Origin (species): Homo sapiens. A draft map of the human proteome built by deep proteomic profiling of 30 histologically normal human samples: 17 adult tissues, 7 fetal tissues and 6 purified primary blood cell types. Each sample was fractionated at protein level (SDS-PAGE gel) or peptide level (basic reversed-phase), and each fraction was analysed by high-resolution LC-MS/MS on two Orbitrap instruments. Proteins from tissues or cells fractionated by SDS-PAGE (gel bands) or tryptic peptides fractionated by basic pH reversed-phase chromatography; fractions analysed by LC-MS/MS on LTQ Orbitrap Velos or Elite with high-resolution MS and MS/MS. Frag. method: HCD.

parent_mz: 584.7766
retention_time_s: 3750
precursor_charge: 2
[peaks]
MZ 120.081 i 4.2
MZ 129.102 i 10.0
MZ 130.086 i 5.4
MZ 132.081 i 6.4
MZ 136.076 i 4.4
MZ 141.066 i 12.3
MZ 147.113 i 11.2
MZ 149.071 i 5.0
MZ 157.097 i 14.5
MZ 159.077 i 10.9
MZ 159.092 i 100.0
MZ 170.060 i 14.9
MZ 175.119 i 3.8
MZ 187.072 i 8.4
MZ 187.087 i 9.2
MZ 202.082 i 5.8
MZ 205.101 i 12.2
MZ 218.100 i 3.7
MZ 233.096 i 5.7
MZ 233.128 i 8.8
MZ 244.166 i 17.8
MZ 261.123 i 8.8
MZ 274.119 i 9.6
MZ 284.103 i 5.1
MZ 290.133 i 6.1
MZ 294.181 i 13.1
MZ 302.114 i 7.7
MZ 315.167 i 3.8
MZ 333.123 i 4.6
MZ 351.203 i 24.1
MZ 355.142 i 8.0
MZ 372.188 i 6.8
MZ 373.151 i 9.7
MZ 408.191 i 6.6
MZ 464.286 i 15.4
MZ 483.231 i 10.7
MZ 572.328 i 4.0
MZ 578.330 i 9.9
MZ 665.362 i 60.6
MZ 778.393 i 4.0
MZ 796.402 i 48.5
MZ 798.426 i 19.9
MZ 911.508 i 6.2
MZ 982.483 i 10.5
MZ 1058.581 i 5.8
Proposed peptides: {"ADWMSNLGFK": "99%"}
Elemental formula: C53H77N13O15S
Precursor error: +0.3 ppm
Bonds covered: 8 of 9
From protein: Formin-like protein 1 (FMNL1, O95466)
Organism: Homo sapiens
Precursor neutral mass: 1167.539 Da
Peaks accounted for: 120.08 is immonium F | 129.10 is y1-H2O | 130.09 is y1-NH3 | 147.11 is y1 | 159.08 is a2 | 159.09 is immonium W | 187.07 is b2 | 202.08 is int(SN) | 274.12 is int(DW-CO) | 294.18 is y2 | 302.11 is int(DW) | 315.17 is int(SNL) | 333.12 is int(MSN) | 351.20 is y3 | 355.14 is b3-H2O | 372.19 is int(SNLG) | 373.15 is b3 | 464.29 is y4 | 483.23 is y8-NH3^2+ | 578.33 is y5 | 665.36 is y6 | 778.39 is y7-H2O | 796.40 is y7 | 982.48 is y8